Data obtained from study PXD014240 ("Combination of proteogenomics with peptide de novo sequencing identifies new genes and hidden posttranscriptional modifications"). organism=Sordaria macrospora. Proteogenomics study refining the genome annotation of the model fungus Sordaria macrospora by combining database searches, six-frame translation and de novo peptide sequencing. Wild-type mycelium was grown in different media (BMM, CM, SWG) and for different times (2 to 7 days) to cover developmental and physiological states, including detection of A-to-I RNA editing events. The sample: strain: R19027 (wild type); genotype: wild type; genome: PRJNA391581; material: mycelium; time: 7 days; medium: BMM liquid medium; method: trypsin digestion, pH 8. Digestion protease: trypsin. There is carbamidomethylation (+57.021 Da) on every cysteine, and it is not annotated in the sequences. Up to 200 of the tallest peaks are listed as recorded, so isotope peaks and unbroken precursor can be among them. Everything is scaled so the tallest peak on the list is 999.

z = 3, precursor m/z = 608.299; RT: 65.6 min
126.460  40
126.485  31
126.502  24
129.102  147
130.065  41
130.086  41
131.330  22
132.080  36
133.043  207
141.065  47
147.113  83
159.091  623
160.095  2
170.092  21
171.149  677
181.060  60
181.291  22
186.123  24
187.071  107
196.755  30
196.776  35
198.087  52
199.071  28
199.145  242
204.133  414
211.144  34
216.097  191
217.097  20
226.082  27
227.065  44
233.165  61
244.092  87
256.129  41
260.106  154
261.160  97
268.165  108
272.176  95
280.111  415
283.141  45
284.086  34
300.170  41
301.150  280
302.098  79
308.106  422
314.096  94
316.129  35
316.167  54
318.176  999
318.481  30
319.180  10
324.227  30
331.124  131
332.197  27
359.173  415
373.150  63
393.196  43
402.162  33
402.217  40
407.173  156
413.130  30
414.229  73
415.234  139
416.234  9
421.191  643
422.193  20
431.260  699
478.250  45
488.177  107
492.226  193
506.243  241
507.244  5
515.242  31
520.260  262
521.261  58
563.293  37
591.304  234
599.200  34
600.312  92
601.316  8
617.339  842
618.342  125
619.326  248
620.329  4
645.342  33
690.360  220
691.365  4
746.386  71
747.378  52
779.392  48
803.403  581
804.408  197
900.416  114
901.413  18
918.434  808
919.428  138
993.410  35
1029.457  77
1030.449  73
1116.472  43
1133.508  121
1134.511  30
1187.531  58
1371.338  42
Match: VVCFLASQDGEWINGK
Match probability: 99%
Modified residues: only the fixed ones; Theoretical neutral mass: 1821.8720 Da; Intensity explained: 86%; Backbone bonds with an ion: 13 of 15; Residues the ladder does not order: S7-Q8
Ions assigned: 129.102 (y1-H2O), 130.086 (y1-NH3), 133.043 (immonium C(cam)), 147.113 (y1), 159.091 (immonium W), 160.095 (immonium W isotope), 171.149 (a2), 186.123 (y2-H2O), 187.071 (int(GE)), 198.087 (int(SQ-H2O)), 199.145 (b2), 204.133 (y2), 216.097 (int(SQ)), 233.165 (int(FL-CO)), 244.092 (int(QD)), 260.106 (int(VC)), 261.160 (int(FL)), 272.176 (int(WI-CO)), 280.111 (int(CF-CO)), 284.086 (int(DGE-H2O)), 300.170 (int(WI)), 301.150 (y3-NH3), 302.098 (int(DGE)), 308.106 (int(CF)), 316.129 (int(EW)), 318.176 (y3), 319.180 (y3 isotope), 331.124 (int(SQD)), 332.197 (int(FLA)), 359.173 (b3), 373.150 (int(GEW)), 393.196 (y7-H2O++), 402.162 (int(ASQD)), 407.173 (int(VCF)), 414.229 (y4-NH3), 421.191 (int(CFL)), 422.193 (int(CFL) isotope), 431.260 (y4), 478.250 (a4), 488.177 (int(DGEW)), 492.226 (int(CFLA)), 506.243 (b4), 507.244 (b4 isotope), 515.242 (y9-NH3++), 520.260 (int(VCFL)), 521.261 (int(VCFL) isotope), 600.312 (y5-NH3), 601.316 (y5-NH3 isotope), 617.339 (y5), 618.342 (y5 isotope), 619.326 (b5), 620.329 (b5 isotope), 690.360 (b6), 691.365 (b6 isotope), 746.386 (y6), 803.403 (y7), 804.408 (y7 isotope), 900.416 (y8-H2O), 901.413 (y8-H2O isotope), 918.434 (y8), 1029.457 (y9-NH3), 1133.508 (y10), 1134.511 (y10 isotope), 1187.531 (y11-NH3)